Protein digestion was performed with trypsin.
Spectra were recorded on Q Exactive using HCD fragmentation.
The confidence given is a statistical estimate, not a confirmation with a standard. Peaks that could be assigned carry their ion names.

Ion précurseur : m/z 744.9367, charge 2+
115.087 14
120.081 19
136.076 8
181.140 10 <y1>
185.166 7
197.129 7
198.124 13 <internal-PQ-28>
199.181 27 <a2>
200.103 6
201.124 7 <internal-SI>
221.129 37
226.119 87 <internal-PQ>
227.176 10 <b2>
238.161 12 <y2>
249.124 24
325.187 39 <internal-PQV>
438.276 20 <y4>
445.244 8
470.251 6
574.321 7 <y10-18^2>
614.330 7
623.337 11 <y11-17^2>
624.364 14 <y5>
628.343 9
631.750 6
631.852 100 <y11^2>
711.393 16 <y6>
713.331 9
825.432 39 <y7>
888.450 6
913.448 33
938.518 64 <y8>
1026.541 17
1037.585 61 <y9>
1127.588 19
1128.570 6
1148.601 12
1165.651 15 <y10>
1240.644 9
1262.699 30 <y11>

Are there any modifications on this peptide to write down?
Modified: yes (a heavy SILAC label on R13).

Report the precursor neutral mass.
With 1.00728 as the proton mass, (m/z − 1.00728) × 2 = 1487.859 Da.

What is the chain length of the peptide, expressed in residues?
Peptide length = 13 residues.

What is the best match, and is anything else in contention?
LLPQVLNSWSIGR[Label:13C(6)]
How sure: 0.99

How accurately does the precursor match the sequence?
The calculated m/z is 744.9351, so the error is +2.2 ppm.

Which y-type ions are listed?
y1, y2, y4, y5, y6, y7, y8, y9, y10 and y11.